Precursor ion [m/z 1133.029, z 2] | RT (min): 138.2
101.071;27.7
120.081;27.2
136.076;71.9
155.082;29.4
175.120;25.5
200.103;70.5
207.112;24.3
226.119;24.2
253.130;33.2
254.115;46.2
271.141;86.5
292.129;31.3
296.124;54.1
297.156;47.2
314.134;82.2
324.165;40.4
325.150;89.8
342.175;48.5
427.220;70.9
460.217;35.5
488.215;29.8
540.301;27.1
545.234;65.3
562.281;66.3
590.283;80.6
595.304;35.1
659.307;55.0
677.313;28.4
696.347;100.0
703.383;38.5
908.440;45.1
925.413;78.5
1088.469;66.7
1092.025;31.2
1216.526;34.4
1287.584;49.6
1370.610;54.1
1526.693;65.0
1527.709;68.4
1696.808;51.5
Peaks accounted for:
101.07  a1
120.08  imm(F)
136.08  imm(Y)
200.10  b2
253.13  b3-H2O
254.12  b3-NH3
271.14  b3
292.13  internal QY
324.17  b4-H2O
325.15  b4-NH3
342.18  b4
488.22  b5-NH3
545.23  b6-NH3
696.35  y5
925.41  y8
1088.47  y9
1216.53  y10
1287.58  y11
1370.61  y12-CH4SO
1526.69  y14-CH4SO
1527.71  y14-CH4SO M+1
1696.81  y16-CH4SO
Call: QAAAYGLGVM(ox)AQYGGDNYRPF
Conf.: very likely
Not ruled out: n/a
Modified residues: oxidation on M10; Chemical formula: C101H145N27O31S; Protein: Importin-5 (IPO5, O00410); Location: 923-943; Observed mass: 2264.043 Da

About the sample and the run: The biological source of the sample is Homo sapiens. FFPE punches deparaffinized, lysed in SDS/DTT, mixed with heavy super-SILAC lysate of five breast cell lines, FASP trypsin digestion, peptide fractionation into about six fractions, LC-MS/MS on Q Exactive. The sample: material: breast tumour tissue (FFPE) spiked with super-SILAC mix. Fragmentation: HCD.